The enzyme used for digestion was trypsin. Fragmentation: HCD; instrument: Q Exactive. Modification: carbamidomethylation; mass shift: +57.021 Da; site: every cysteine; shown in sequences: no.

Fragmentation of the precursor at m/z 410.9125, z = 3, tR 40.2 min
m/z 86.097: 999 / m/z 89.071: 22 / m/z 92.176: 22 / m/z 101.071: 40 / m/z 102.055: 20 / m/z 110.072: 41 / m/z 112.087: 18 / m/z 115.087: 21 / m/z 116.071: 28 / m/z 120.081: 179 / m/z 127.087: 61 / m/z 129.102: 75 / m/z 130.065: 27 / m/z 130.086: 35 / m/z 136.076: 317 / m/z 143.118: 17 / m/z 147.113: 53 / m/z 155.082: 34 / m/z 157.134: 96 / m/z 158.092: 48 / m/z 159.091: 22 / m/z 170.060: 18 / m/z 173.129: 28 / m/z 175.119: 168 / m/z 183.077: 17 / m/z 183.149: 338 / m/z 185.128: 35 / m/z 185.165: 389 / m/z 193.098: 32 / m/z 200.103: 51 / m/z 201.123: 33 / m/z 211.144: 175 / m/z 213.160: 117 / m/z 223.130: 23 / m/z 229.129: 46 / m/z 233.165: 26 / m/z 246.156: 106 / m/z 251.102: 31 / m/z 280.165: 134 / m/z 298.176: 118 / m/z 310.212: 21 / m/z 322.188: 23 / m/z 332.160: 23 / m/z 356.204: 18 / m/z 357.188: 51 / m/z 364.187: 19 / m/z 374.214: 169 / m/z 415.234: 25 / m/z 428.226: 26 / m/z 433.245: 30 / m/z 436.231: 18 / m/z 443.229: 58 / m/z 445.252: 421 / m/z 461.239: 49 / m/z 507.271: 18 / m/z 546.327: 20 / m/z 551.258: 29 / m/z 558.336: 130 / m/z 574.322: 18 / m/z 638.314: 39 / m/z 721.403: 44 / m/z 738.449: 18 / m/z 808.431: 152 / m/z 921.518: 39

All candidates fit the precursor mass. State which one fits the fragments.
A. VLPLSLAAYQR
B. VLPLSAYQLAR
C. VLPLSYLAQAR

C = VLPLSYLAQAR. Matched b and y ions stand at 6 for A, 7 for B and 11 for C.

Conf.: secure, 99%
Ions assigned: 175.119 y1; 246.156 y2; 374.214 y3; 445.252 y4; 223.130 y4++; 558.336 y5; 721.403 y6; 808.431 y7; 921.518 y8; 213.160 b2; 310.212 b3; 158.092 y1-NH3; 229.129 y2-NH3; 356.204 y3-H2O; 357.188 y3-NH3; 428.226 y4-NH3; 185.165 a2; 157.134 int(LA-CO); 173.129 int(LS-CO); 183.149 int(LP-CO); 185.128 int(LA); 200.103 int(AQ); 201.123 int(LS); 211.144 int(LP); 251.102 int(SY); 280.165 int(PLS-H2O); 298.176 int(PLS); 364.187 int(LSY); 461.239 int(PLSY); 574.322 int(PLSYL); 86.097 L/I immonium; 101.071 Q immonium; 112.087 R-NH3 immonium; 136.076 Y immonium